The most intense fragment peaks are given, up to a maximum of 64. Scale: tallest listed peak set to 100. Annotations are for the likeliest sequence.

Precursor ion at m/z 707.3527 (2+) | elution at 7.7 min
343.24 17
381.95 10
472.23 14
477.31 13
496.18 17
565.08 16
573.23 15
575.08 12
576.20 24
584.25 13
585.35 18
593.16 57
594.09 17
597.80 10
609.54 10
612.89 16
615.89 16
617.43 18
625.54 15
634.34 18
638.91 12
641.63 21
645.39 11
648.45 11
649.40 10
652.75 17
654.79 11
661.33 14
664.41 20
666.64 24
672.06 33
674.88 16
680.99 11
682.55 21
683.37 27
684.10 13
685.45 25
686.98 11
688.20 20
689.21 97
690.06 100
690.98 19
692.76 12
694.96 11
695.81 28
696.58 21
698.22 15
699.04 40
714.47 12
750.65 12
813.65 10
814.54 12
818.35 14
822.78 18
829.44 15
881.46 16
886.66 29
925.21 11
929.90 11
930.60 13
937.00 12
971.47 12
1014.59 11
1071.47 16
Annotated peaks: [(343.24, "y3 +APR"), (472.23, "y4 +E"), (585.35, "y5 +L"), (714.47, "y6 +E"), (813.65, "y7 +V"), (672.06, "y13++"), (829.44, "b9"), (1071.47, "b11 +LE"), (584.25, "b7-NH3"), (683.37, "b8-NH3"), (698.22, "prec-H2O++")]
Best hit: AADTANGVELEAPR [0.90]
Modifications: none
Chemical formula: C58H96N18O23
Calculated monoisotopic mass: 1412.6896 Da
Error: +0.9 ppm
Explained intensity: 15%
Bonds covered: 6 of 13
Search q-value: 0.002
Protein: Proline-rich coiled-coil 2B (Prrc2b, F8WHT3)
Protein positions: 896-909
Neutral mass: 1412.691 Da
Order not shown by the fragments: A2-G7, A12-R14

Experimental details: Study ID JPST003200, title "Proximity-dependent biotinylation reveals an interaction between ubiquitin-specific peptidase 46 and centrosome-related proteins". This one is from Mus musculus. Sample details: strain: Neuro2a; material: cells; treatment: biotin; extract: streptavidin pull-down, SDS-PAGE gel slice, in-gel trypsin digest; method: nanoLC C18, LTQ-Orbitrap Velos Pro, data-dependent CID. The digest was prepared with trypsin. Fragments were measured at unit resolution, so match them within 0.5 m/z.